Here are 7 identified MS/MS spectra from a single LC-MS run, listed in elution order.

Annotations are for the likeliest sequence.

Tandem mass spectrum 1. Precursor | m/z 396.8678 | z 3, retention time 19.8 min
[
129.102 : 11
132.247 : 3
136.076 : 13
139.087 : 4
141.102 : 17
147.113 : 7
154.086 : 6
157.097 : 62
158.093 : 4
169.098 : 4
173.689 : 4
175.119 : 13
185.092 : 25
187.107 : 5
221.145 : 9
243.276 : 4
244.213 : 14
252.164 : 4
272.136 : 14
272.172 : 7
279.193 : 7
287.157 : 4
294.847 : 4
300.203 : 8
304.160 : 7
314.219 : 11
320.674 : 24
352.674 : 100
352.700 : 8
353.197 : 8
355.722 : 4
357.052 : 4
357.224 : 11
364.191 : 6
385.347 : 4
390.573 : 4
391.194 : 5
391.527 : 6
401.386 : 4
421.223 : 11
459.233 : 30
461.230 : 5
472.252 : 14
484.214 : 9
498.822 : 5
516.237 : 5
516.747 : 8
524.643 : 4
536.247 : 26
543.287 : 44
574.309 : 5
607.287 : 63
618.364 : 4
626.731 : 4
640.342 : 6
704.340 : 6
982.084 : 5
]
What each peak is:
- y1 +R, 175.119
- y2 +P, 272.172
- y5²⁺ +NYR, 353.197
- y7²⁺ +PD, 459.233
- y8²⁺ +D, 516.747
- b2 +RD, 272.136
- b4 +PD, 484.214
- y1-NH3, 158.093
- y4-NH3, 574.309
- p-NH3³⁺, 391.194
- immonium Y, 136.076
- p-NH3³⁺ isotope, 391.527
Best hit: RDPDNYRPR, probability 99%
Formula: C49H77N19O16 | Calculated mass: 1187.5796 Da | Explained intensity: 17% | Bonds covered: 5 of 8 | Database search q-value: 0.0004
Likely co-fragmented peptide: SPADM[Oxidation]VR, 2+, precursor 396.19. Ions: b2 185.092, y3 421.223, y4 536.247, y5 607.287, y6 704.340

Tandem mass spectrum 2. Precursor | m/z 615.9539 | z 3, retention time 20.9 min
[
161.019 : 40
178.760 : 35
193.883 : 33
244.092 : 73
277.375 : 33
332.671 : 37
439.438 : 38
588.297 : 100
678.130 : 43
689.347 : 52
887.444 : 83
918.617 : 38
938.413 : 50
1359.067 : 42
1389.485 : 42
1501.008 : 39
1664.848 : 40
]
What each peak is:
- y5, 588.297
- y6 +T, 689.347
- y8 +PT, 887.444
- b2 +DQ, 244.092
Best hit: DQSKNEEQPTTPSEQK, probability 90%
Formula: C74H120N22O33 | Calculated mass: 1844.8388 Da | Explained intensity: 37% | Bonds covered: 4 of 15 | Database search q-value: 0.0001

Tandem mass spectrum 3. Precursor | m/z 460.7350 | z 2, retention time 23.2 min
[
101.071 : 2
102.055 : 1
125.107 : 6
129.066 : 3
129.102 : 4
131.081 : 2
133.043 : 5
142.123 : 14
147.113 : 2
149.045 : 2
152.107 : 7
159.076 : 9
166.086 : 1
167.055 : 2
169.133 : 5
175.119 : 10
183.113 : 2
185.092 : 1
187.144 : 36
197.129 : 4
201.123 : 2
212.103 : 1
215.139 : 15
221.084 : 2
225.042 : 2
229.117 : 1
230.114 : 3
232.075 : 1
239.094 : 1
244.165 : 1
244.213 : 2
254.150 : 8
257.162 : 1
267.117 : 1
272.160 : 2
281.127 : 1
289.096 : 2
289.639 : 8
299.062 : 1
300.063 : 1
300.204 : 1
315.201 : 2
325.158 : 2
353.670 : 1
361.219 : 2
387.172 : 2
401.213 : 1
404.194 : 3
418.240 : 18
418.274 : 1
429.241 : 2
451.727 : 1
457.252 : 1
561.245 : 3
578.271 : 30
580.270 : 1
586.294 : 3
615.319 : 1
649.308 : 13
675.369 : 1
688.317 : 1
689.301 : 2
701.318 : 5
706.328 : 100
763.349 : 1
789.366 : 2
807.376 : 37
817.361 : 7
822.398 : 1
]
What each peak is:
- y1 +R, 175.119
- y3 +SV, 361.219
- y4 +G, 418.240
- y5 +C[Carbamidomethyl], 578.271
- y5²⁺, 289.639
- y6 +A, 649.308
- y6²⁺, 325.158
- y7 +G, 706.328
- y7²⁺, 353.670
- y8 +T, 807.376
- y8²⁺, 404.194
- b2 +LT, 215.139
- b3 +G, 272.160
- y2-NH3, 257.162
- y4-NH3, 401.213
- y5-NH3, 561.245
- y5-NH3²⁺, 281.127
- y7-H2O, 688.317
- y7-NH3, 689.301
- y8-H2O, 789.366
- b2-H2O, 197.129
- b3-H2O, 254.150
- a2, 187.144
- a3, 244.165
- p-H2O²⁺, 451.727
- int GA-CO, 101.071
- int GA, 129.066
- int TG-CO, 131.081
- int TG, 159.076
- int TGA-H2O, 212.103
- int TGA, 230.114
- int AC[Carbamidomethyl], 232.075
- int GAC[Carbamidomethyl], 289.096
- immonium C(cam), 133.043
Best hit: LTGAC[Carbamidomethyl]GSVR, probability 99%
Formula: C36H65N13O13S | Calculated mass: 919.4546 Da | Explained intensity: 79% | Bonds covered: 7 of 8 | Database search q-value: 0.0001

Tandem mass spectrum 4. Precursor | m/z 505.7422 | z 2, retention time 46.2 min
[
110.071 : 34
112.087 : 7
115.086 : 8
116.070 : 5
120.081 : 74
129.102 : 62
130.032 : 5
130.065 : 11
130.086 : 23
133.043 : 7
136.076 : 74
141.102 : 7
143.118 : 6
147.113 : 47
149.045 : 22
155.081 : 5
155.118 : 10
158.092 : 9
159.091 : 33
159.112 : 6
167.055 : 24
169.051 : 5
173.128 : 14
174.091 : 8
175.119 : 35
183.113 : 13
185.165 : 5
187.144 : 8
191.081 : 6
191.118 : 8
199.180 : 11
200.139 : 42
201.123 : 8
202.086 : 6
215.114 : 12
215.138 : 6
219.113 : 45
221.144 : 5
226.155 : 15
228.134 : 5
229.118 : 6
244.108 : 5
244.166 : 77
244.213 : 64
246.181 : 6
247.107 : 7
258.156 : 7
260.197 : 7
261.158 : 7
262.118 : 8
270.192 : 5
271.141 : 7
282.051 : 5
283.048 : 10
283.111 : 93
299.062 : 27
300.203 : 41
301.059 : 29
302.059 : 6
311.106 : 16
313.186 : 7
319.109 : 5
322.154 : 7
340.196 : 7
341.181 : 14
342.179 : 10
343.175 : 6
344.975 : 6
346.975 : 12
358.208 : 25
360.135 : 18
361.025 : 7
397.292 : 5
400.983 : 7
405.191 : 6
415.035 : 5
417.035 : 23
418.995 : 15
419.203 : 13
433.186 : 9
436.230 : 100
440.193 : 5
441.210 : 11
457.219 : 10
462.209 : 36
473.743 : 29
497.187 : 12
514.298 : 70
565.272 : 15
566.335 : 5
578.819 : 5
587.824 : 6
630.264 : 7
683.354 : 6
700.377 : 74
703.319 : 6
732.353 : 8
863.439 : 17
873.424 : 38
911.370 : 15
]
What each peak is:
- y1 +K, 147.113
- y2 +P, 244.166
- y3 +N, 358.208
- y5 +GV, 514.298
- y6 +W, 700.377
- y7 +Y, 863.439
- b2 +M[Oxidation]Y, 311.106
- b3 +W, 497.187
- y1-H2O, 129.102
- y1-NH3, 130.086
- y2-H2O, 226.155
- y3-H2O, 340.196
- y3-NH3, 341.181
- y6-NH3, 683.354
- y6-NH3²⁺, 342.179
- b2-CH4SO, 247.107
- b3-CH4SO, 433.186
- b6-CH4SO, 703.319
- a2, 283.111
- p-CH4SO²⁺, 473.743
- int GVN, 271.141
- int WGV, 343.175
- int WGVN, 457.219
- immonium Y, 136.076
- immonium W, 159.091
Best hit: M[Oxidation]YWGVNPK, probability 99%
Formula: C47H67N11O12S | Calculated mass: 1009.4691 Da | Explained intensity: 40% | Bonds covered: 6 of 7 | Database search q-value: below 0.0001

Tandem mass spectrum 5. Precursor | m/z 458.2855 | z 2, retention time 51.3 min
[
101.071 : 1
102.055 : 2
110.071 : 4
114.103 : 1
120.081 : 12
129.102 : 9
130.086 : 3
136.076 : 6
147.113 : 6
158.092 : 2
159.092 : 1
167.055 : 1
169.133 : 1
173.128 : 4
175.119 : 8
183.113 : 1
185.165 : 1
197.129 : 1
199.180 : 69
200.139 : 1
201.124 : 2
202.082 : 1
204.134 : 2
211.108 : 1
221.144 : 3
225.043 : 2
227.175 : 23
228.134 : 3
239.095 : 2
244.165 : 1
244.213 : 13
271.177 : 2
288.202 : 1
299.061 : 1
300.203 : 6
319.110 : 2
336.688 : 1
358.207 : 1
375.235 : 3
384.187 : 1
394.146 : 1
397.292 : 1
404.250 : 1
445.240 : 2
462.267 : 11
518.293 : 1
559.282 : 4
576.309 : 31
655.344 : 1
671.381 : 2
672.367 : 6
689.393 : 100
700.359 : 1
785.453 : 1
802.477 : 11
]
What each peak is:
- y1 +R, 175.119
- y2 +L, 288.202
- y3 +S, 375.235
- y4 +S, 462.267
- y5 +N, 576.309
- y6 +L, 689.393
- y7 +I, 802.477
- b2 +LI, 227.175
- y1-NH3, 158.092
- y2-NH3, 271.177
- y3-NH3, 358.207
- y4-NH3, 445.240
- y5-NH3, 559.282
- y6-H2O, 671.381
- y6-NH3, 672.367
- y6-NH3²⁺, 336.688
- y7-NH3, 785.453
- a2, 199.180
- int SL-CO, 173.128
- int SL-H2O, 183.113
- int LN-CO, 200.139
- int SL, 201.124
- int NS, 202.082
- int LN, 228.134
Best hit: LILNSSLR, probability 99%
Formula: C40H74N12O12 | Calculated mass: 914.5549 Da | Explained intensity: 76% | Bonds covered: 7 of 7 | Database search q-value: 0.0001

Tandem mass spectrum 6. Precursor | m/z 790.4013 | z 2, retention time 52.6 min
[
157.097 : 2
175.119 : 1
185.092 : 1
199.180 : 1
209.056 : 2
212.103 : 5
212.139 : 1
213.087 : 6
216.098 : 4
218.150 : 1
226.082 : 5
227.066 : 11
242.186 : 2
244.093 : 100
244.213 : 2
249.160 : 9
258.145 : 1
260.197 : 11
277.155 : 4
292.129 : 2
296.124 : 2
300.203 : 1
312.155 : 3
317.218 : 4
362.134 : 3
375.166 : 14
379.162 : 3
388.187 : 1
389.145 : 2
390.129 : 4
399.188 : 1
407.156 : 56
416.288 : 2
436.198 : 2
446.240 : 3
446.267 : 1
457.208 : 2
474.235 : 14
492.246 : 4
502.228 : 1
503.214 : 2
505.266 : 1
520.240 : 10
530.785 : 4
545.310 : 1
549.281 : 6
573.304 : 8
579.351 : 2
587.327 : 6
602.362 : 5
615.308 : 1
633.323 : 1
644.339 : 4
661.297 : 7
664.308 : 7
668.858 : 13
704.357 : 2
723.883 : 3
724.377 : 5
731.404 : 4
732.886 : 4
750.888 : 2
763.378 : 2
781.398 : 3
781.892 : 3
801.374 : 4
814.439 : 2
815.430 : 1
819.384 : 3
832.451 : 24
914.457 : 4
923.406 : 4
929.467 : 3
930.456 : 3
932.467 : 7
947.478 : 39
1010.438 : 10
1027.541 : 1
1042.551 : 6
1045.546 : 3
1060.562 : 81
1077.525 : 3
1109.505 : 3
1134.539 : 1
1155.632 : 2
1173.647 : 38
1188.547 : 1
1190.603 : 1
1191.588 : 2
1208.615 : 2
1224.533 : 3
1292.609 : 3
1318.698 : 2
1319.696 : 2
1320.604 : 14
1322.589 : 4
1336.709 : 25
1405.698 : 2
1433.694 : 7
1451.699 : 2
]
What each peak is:
- y2 +LK, 260.197
- y5 +RGE, 602.362
- y6 +E, 731.404
- y7 +T, 832.451
- y8 +D, 947.478
- y9 +L, 1060.562
- y9²⁺, 530.785
- y10 +I, 1173.647
- y10²⁺, 587.327
- y11 +Y, 1336.709
- y11²⁺, 668.858
- y12²⁺ +Q, 732.886
- b2 +DQ, 244.093
- b3 +Y, 407.156
- b4 +I, 520.240
- b5 +L, 633.323
- b9, 1134.539
- b11 +GE, 1320.604
- b12 +L, 1433.694
- y2-H2O, 242.186
- y7-H2O, 814.439
- y7-NH3, 815.430
- y8-H2O, 929.467
- y8-NH3, 930.456
- y9-H2O, 1042.551
- y10-H2O, 1155.632
- y11-H2O, 1318.698
- y12-H2O²⁺, 723.883
- y12-NH3²⁺, 724.377
- b2-H2O, 226.082
- b2-NH3, 227.066
- b3-H2O, 389.145
- b3-NH3, 390.129
- b4-H2O, 502.228
- b4-NH3, 503.214
- b5-H2O, 615.308
- a2, 216.098
- a3, 379.162
- a4, 492.246
- a11, 1292.609
- a12, 1405.698
- p-H2O²⁺, 781.398
- p-NH3²⁺, 781.892
- int YI-CO, 249.160
- int YI, 277.155
- int QY, 292.129
- int YILD, 505.266
- y11-H2O isotope, 1319.696
Best hit: DQYILDTERGELK, probability 99%
Formula: C68H110N18O25 | Calculated mass: 1578.7890 Da | Explained intensity: 75% | Bonds covered: 11 of 12 | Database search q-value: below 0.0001

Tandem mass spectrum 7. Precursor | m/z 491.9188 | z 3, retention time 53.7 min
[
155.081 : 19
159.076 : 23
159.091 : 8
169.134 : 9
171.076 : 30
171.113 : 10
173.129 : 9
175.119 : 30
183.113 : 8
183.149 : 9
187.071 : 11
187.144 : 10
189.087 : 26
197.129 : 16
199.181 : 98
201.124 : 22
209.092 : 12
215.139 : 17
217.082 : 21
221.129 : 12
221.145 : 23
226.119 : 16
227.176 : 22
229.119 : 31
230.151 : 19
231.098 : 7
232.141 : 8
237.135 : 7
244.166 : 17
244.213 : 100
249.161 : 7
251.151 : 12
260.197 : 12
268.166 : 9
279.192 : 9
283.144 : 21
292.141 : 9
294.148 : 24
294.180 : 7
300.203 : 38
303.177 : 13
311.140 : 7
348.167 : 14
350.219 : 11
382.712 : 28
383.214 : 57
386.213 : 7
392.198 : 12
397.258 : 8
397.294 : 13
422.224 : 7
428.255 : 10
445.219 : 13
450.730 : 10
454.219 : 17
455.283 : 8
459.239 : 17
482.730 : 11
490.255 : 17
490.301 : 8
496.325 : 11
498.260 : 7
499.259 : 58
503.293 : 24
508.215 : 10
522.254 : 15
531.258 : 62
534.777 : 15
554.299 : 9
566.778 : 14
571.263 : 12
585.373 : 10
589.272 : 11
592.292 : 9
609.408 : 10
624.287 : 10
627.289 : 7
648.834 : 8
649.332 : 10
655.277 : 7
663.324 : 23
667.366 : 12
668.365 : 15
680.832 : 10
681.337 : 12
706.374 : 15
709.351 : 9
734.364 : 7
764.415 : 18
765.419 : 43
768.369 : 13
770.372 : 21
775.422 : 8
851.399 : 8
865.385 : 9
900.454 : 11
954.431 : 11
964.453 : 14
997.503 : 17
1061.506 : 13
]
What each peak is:
- y2 +M[Oxidation]K, 294.148
- y4 +FL, 554.299
- y6 +TD, 770.372
- y7²⁺ +H, 454.219
- y8 +G, 964.453
- y8²⁺, 482.730
- y9 +P, 1061.506
- y9²⁺, 531.258
- y10²⁺ +A, 566.778
- y11²⁺ +D, 624.287
- y12²⁺ +L, 680.832
- b2 +IL, 227.176
- y2-CH4SO, 230.151
- y4-CH4SO, 490.301
- y6-CH4SO, 706.374
- y7-CH4SO²⁺, 422.224
- y7-H2O²⁺, 445.219
- y8-CH4SO, 900.454
- y8-CH4SO²⁺, 450.730
- y9-CH4SO, 997.503
- y9-CH4SO²⁺, 499.259
- y9-H2O²⁺, 522.254
- y10-CH4SO²⁺, 534.777
- y11-CH4SO²⁺, 592.292
- y12-CH4SO²⁺, 648.834
- a2, 199.181
- int APG, 226.119
- int PGH, 292.141
- int PGHTD, 508.215
- int PGHTDF, 655.277
- y12-CH4SO²⁺ isotope, 649.332
- y12²⁺ isotope, 681.337
Best hit: ILDAPGHTDFLM[Oxidation]K, probability 99%
Formula: C66H104N16O20S | Calculated mass: 1472.7334 Da | Explained intensity: 35% | Bonds covered: 9 of 12 | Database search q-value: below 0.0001

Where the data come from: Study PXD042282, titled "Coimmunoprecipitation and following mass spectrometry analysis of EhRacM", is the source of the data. Sample organism: Entamoeba histolytica HM-1:IMSS. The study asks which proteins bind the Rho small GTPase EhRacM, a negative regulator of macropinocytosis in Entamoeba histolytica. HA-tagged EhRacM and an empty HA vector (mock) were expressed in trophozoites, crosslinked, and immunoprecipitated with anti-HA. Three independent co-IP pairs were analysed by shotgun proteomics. Conditions of this sample: strain: HM-1:IMSS; material: trophozoites; genotype: HA-EhRacM overexpression; treatment: DSP crosslinking; medium: BIS medium; extract: anti-HA co-immunoprecipitation eluate. The peptides come from proteins digested with trypsin. The experiment used Orbitrap Fusion Lumos as its mass spectrometer.